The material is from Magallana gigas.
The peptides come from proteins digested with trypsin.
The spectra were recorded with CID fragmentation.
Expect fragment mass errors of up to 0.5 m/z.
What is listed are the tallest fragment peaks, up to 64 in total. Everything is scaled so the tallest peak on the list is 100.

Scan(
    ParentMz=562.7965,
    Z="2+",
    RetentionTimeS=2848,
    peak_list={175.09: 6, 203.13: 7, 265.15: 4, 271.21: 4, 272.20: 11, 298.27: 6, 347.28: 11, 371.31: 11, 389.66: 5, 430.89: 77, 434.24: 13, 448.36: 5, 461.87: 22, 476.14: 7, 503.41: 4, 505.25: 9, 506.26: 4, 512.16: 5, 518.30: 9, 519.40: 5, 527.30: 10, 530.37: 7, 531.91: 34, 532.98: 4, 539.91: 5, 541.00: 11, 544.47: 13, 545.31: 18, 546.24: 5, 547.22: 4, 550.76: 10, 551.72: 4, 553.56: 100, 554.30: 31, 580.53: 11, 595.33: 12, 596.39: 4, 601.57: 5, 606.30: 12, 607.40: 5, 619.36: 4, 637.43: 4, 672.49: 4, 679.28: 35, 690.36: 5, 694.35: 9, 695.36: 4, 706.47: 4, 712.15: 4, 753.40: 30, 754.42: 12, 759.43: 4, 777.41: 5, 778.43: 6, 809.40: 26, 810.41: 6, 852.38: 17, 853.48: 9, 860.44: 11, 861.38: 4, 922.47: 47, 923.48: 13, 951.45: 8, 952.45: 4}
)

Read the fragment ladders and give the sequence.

Given a precursor m/z of 562.7965 and a charge of 2+, the neutral mass equals 1123.578 Da.

From a start of water plus a proton (19.018), the y ions read from the C-terminal end:
y? 347.28: +328.26 = unidentified residues
y? 448.36: +101.08 = T
y? 595.33: +146.97 = possibly F, or M(+15.99)
y? 694.35: +99.02 = V
y? 809.40: +115.05 = D
y? 922.47: +113.07 = L/I
What is left from the last y ion to MH+: 202.12 = perhaps A + M, or D + S, or T + T (order unknown)

b-ion ladder, read starting at the N-terminus, from a single proton (1.007):
b2 203.13: +202.12 = perhaps A + M, or D + S, or T + T (order unknown)
b? 530.37: +327.24 = unidentified residues
b? 778.43: +248.06 = perhaps F + T, or M(+15.99) + T (order unknown)
From the last b ion to the whole peptide (MH+, less water): 328.15 = unidentified residues

The steps fix (202.12 Da)LDV(146.97 Da)T(328.26 Da), where a mass stands for residues that they leave open. Read L as L or I.

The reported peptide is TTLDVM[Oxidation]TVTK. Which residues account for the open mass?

202.12 Da is TT, whose residues add up to 202.095.
146.97 Da is M[Oxidation], whose residues add up to 147.035.
328.26 Da is VTK, whose residues add up to 328.211.
Total: 1123.579 Da calculated, 1123.578 Da from the precursor.

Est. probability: 95%
Explained peaks:
  175.09 a(2)
  203.13 b(2)
  347.28 y(3)
  448.36 y(4)
  461.87 y(8) 2+
  530.37 b(5)
  553.56 p-H2O 2+
  595.33 y(5)
  596.39 y(5) isotope
  694.35 y(6)
  695.36 y(6) isotope
  778.43 b(7)
  809.40 y(7)
  810.41 y(7) isotope
  922.47 y(8)
  923.48 y(8) isotope